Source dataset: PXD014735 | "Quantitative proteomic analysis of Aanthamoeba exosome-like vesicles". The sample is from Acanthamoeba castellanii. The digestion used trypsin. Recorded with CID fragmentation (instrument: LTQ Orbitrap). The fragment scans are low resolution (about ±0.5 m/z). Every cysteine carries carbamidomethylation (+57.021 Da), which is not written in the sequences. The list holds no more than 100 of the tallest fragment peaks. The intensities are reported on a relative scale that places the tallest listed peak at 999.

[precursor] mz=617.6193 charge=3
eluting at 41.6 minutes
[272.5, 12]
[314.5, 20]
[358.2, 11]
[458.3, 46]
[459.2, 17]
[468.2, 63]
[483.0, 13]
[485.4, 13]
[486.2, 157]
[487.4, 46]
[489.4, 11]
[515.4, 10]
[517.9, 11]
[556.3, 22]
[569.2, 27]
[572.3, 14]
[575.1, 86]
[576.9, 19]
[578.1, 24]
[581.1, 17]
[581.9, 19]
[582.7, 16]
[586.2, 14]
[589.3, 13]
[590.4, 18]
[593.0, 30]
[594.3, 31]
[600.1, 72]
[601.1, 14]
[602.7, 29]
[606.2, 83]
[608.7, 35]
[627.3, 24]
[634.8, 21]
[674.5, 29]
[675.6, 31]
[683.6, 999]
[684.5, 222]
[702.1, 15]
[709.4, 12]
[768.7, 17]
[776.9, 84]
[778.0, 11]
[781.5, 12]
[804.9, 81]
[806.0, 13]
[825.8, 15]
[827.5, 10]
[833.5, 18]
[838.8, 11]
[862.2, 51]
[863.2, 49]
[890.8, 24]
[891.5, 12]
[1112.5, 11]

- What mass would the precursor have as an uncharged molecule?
  Subtract 1.00728 from the m/z and multiply the result by 3: 1849.836 Da.

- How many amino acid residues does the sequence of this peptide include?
  Residues: 18.

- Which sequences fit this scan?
  AGGGGWPNWGNGISNNHR, probability 0.99

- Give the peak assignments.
  468.2: b6-H2O, 486.2: b6, 487.4: b6 M+1, 575.1: y16³⁺, 578.1: y10²⁺, 627.3: y5, 634.8: y11²⁺, 674.5: y12-H2O²⁺, 683.6: y12²⁺, 776.9: y13²⁺, 804.9: y14²⁺, 862.2: y16²⁺, 890.8: y17²⁺

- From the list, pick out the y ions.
  y5, y10, y11, y12, y13, y14, y16 and y17.

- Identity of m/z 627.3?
  The peak at m/z 627.3 belongs to y5, i.e. the last 5 residues (SNNHR), charge 1+.